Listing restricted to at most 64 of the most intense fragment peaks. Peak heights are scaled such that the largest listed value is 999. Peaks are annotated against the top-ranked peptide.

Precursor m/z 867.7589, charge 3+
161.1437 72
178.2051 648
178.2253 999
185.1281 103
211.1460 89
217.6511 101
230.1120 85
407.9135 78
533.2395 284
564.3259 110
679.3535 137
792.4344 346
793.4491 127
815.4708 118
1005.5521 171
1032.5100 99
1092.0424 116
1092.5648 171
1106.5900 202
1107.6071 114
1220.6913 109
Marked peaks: 564.3259 y3+, 679.3535 y4+, 792.4344 y5+, 1005.5521 y7+, 1106.5900 y8+, 185.1281 b2+
Rank 1: ALTQAC[Carbamidomethyl]GYSEAETLTNVLDFK[GG]R 90%
Modifications: carbamidomethylation on C6 and a diglycine remnant of ubiquitin on K21
Calculated monoisotopic mass: 2600.2541 Da
Error: +0.3 ppm
Matched intensity: 25%
Backbone bonds with an ion: 6 of 21
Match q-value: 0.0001
Protein: Disco-interacting protein 2 homolog A (DIP2A, Q14689)
Protein positions: 538-559
Observed mass: 2600.255 Da
Residues whose order the peaks leave open: A1-L2, T3-L14, N16-V17, F20-R22

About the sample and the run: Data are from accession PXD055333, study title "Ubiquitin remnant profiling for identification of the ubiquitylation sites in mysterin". The sample was obtained from Homo sapiens. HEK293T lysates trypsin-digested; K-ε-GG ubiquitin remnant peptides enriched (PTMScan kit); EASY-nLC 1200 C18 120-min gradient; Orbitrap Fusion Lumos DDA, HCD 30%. Sample details: strain: HEK293T; material: cells; genotype: mysterin RING finger mutant (H4014N) overexpression; extract: K-ε-GG ubiquitin remnant peptide enrichment. Peptides were generated by digestion with trypsin. Run on Orbitrap Fusion Lumos, fragmented with HCD.